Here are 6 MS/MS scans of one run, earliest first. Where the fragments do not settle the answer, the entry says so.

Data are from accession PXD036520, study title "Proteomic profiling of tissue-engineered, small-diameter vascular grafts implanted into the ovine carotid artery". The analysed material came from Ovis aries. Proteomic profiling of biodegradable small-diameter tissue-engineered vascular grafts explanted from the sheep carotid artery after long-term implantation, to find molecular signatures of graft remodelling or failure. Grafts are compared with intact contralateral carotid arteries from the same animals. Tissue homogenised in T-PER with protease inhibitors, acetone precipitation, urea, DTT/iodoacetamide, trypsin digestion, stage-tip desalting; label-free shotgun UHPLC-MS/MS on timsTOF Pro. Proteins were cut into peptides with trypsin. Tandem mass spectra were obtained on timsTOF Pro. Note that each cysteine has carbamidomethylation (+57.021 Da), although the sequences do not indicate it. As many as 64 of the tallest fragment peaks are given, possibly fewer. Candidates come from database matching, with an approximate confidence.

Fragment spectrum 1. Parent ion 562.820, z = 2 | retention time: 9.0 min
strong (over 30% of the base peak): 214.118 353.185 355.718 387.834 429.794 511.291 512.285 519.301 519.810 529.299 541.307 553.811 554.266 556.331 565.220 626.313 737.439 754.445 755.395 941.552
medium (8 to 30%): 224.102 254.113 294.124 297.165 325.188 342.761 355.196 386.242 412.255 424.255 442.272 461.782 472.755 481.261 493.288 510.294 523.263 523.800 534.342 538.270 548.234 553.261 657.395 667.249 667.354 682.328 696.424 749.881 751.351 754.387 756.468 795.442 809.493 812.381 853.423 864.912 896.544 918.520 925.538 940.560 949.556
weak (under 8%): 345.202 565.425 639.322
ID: SPSVPKSPTPK (confidence 0.90)
Modifications: none | Calculated monoisotopic mass: 1123.6237 Da
Assigned peaks: 254.113 b(3)-H2O; 353.185 b(4)-H2O; 412.255 internal SVPK; 424.255 y(4)-H2O; 442.272 y(4); 481.261 b(10)-NH3²⁺; 510.294 y(10)-H2O²⁺; 511.291 y(5)-H2O; 519.301 y(10)²⁺; 529.299 y(5); 553.811 p-H2O²⁺; 657.395 y(6); 754.445 y(7); 940.560 y(9)

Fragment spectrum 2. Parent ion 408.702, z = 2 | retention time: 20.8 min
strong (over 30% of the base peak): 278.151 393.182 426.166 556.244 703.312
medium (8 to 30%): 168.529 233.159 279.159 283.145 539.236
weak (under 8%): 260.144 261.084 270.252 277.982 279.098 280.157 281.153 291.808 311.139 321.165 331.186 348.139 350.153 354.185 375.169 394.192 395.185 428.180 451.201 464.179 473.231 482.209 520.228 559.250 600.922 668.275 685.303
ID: no confident match

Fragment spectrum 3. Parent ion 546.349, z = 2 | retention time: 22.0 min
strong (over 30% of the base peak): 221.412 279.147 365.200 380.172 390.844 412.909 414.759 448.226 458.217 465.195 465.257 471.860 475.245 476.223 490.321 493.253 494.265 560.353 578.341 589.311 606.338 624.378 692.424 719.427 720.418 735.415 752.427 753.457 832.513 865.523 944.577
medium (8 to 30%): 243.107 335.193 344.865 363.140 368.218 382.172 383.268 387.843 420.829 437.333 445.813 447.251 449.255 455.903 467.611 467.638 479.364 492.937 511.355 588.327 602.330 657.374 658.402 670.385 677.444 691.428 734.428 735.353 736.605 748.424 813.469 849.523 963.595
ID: LILQNHILK (confidence 0.85)
Modifications: none | Calculated monoisotopic mass: 1090.6863 Da
Assigned peaks: 368.218 y(6)-NH3²⁺; 624.378 y(5); 719.427 b(6); 735.415 y(6)-NH3; 752.427 y(6); 832.513 b(7); 865.523 y(7)

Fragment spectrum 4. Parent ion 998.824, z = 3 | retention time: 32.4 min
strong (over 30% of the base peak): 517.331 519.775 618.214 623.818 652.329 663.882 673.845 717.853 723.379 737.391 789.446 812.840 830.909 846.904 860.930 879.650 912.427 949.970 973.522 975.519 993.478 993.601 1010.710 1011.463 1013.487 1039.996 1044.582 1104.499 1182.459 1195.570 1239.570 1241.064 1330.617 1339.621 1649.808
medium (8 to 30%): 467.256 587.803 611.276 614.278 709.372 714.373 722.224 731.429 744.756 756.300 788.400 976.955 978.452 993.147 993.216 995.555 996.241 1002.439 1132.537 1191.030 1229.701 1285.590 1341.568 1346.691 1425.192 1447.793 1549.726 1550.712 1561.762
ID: TGLKAHEPTYFTVDCTEAGQGDVSIGIK (confidence 0.90)
Modifications: only the fixed ones | Calculated monoisotopic mass: 2993.4441 Da
Assigned peaks: 517.331 y(5); 673.845 b(12)²⁺; 714.373 b(13)-H2O²⁺; 717.853 y(14)²⁺; 723.379 b(13)²⁺; 731.429 y(7); 737.391 b(7); 973.522 y(10); 993.147 p-NH3³⁺; 993.478 p-NH3³⁺ M+1; 1011.463 b(18)²⁺; 1039.996 b(19)²⁺; 1044.582 y(11); 1132.537 b(21)²⁺; 1239.570 b(23)²⁺; 1330.617 b(25)-H2O²⁺; 1339.621 b(25)²⁺; 1346.691 b(12); 1549.726 y(15)

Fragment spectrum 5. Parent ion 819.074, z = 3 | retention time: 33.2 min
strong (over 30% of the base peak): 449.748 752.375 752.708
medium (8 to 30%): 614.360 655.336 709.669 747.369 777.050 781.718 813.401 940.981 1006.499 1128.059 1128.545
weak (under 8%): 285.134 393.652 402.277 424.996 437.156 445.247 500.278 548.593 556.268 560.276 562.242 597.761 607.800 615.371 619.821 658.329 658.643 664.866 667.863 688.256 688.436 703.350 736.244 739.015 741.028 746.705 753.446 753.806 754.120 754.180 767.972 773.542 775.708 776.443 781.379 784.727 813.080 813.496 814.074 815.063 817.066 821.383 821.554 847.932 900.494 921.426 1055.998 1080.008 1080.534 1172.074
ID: LSPFMADIRDAPQDFHPDRVK (confidence 0.90)
Modifications: none | Calculated monoisotopic mass: 2454.2114 Da
Assigned peaks: 402.277 y(3); 445.247 b(4); 449.748 y(7)²⁺; 500.278 y(4)-NH3; 614.360 y(5); 619.821 y(10)²⁺; 655.336 y(11)²⁺; 752.375 y(19)³⁺; 752.708 y(19)³⁺ M+1; 781.379 y(20)³⁺; 781.718 y(20)³⁺ M+1; 813.080 p-H2O³⁺; 813.401 p-NH3³⁺; 921.426 b(16)²⁺; 1128.059 y(19)²⁺; 1128.545 b(10)-H2O

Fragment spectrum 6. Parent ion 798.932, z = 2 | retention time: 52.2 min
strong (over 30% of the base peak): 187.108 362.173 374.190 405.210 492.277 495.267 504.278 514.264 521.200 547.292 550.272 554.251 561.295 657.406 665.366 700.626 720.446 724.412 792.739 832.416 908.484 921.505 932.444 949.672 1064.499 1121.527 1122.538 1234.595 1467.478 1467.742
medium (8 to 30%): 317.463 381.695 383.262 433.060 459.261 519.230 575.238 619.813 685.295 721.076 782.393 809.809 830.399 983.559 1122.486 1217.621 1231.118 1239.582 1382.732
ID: not identified